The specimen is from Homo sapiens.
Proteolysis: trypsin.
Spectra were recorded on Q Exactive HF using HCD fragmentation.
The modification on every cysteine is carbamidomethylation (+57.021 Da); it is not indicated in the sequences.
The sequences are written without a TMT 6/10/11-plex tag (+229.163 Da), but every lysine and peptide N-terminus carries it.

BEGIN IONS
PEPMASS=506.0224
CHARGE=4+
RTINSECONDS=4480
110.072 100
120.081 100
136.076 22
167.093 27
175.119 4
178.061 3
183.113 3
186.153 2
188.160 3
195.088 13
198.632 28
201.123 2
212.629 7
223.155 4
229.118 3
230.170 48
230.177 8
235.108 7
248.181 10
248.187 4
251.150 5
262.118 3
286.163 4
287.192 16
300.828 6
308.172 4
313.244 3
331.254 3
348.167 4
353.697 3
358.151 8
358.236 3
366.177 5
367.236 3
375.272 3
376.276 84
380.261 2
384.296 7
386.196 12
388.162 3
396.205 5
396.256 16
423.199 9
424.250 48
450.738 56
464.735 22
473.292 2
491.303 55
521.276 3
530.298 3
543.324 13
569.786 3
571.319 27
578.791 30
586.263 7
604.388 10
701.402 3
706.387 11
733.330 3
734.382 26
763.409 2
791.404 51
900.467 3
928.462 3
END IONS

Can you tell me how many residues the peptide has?
Residues: 13.

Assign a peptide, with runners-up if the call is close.
* GHFYGHLDFNLDK (almost certain, 99%)

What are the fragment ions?
110.072 is immonium H, 120.081 is immonium F, 376.276 is y1, 491.303 is y2, 791.404 is b5, 230.170 is cleaved tag, 424.250 is b2, 578.791 is b8++, 571.319 is b3, 167.093 is GH-CO internal, 734.382 is b4, 464.735 is b6++, 136.076 is immonium Y, 396.256 is a2, 287.192 is b1, 195.088 is GH internal, 543.324 is a3, 386.196 is b8+++, 706.387 is a4, 604.388 is y3, 423.199 is GHLD internal, 358.151 is YGH internal, 212.629 is b2++, 366.177 is HLD internal, 251.150 is HL internal, 396.205 is b5++, 286.163 is b3++, 308.172 is GHL internal, 223.155 is HL-CO internal, 569.786 is b8-H2O++, 928.462 is b6, 701.402 is y4-NH3, 521.276 is b7++, 900.467 is a6, 229.118 is LD internal, 262.118 is FN internal, 201.123 is LD-CO internal, 763.409 is a5, 473.292 is y2-H2O

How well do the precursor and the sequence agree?
The expected m/z is 506.0216, making the error +1.6 ppm.

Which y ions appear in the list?
y1, y2 and y3.

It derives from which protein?
Glycogen [starch] synthase, muscle (GYS1, P13807), residues 310 to 322.

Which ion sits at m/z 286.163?
The peak at m/z 286.163 is the ion b3++, which here means the first 3 residues (GHF), charge 2+.